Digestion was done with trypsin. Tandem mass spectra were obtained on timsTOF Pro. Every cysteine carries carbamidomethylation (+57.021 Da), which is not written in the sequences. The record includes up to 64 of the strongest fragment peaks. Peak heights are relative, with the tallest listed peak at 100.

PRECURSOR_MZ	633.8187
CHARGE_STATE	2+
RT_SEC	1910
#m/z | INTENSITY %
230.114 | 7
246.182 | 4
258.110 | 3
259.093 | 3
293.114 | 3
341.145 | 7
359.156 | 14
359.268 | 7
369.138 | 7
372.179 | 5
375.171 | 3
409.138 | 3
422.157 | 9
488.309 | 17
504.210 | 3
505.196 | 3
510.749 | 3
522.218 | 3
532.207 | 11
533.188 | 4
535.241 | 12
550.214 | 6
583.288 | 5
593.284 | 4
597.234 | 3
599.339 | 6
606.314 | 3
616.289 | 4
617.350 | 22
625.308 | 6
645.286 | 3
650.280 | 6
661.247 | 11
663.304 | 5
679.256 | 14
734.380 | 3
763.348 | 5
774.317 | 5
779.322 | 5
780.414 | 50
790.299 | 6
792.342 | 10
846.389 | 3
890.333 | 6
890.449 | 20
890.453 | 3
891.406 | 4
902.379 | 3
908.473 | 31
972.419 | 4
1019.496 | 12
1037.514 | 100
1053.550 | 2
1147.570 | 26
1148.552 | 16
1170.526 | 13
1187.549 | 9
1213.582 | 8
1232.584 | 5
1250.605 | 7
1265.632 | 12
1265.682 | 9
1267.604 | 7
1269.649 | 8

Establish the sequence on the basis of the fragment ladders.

Precursor neutral mass is 1265.623 Da (m/z 633.8187, charge state 2+).

y ladder, read from the C-terminal end, beginning with water plus a proton (19.018):
y2 246.182: +227.164 = a gap (could be K + V, in either order)
y3 359.268: +113.086 = L/I
y4 488.309: +129.041 = E
y5 617.350: +129.041 = E
y6 780.414: +163.064 = Y
y7 908.473: +128.059 = Q
y8 1037.514: +129.041 = E
MH+ minus the last y ion: 229.12 = a gap (could be Q + T, in either order)

The b ions, taken from the N-terminus, build up from a proton (1.007):
b2 230.114: +229.107 = a gap (could be Q + T, in either order)
b3 359.156: +129.042 = E
b5 650.280: +291.124 = a gap (could be Q + Y, in either order)
b6 779.322: +129.042 = E

Partial sequence: <229.107>EQYEEL<227.164>. Leu and Ile weigh the same, so both are written L.

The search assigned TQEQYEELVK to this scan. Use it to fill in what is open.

229.107 = TQ (calculated 229.106)
227.164 = VK (calculated 227.163)
The whole peptide comes to 1265.614 Da, against 1265.623 measured.

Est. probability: 0.99
Ions assigned:
- 246.182: y2
- 359.268: y3
- 488.309: y4
- 617.350: y5
- 780.414: y6
- 908.473: y7
- 1037.514: y8
- 583.288: y9^2+
- 230.114: b2
- 359.156: b3
- 650.280: b5
- 779.322: b6
- 599.339: y5-18
- 1019.496: y8-18
- 510.749: y8-17^2+
- 1147.570: y9-18
- 1148.552: y9-17
- 341.145: b3-18
- 625.308: prec-17^2+
- 258.110: int. QE
- 259.093: int. EE
- 293.114: int. YE
- 372.179: int. EEL
- 422.157: int. YEE
- 535.241: int. YEEL
- 550.214: int. EQYE